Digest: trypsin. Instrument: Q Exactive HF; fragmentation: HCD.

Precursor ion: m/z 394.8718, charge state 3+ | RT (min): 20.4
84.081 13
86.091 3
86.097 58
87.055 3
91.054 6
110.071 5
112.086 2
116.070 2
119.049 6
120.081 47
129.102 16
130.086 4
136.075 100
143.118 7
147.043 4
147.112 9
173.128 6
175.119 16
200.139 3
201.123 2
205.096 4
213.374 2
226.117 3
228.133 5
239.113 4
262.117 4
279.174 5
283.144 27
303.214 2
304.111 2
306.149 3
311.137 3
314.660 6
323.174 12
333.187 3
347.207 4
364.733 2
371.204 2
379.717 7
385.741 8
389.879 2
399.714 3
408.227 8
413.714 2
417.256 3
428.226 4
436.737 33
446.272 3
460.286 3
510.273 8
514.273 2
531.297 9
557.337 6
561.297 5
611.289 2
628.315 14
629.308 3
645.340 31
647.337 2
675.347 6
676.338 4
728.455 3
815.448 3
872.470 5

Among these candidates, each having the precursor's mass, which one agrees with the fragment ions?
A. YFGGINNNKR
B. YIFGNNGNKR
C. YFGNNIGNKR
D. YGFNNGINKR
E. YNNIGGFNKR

A (YFGGINNNKR).

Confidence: 99%
Peaks accounted for:
m/z 175.119: y1+ +R
m/z 303.214: y2+ +K
m/z 417.256: y3+ +N
m/z 531.297: y4+ +N
m/z 645.340: y5+ +N
m/z 323.174: y5++
m/z 379.717: y6++ +I
m/z 815.448: y7+ +G
m/z 408.227: y7++
m/z 872.470: y8+ +G
m/z 436.737: y8++
m/z 510.273: y9++ +F
m/z 311.137: b2+ +YF
m/z 514.273: y4-NH3+
m/z 628.315: y5-NH3+
m/z 314.660: y5-NH3++
m/z 371.204: y6-NH3++
m/z 399.714: y7-NH3++
m/z 428.226: y8-NH3++
m/z 283.144: a2+
m/z 200.139: int(IN-CO)
m/z 205.096: int(FG)
m/z 228.133: int(IN)
m/z 262.117: int(FGG)
m/z 84.081: imm K-NH3
m/z 86.097: imm L/I
m/z 87.055: imm N
m/z 112.086: imm R-NH3
m/z 120.081: imm F
m/z 136.075: imm Y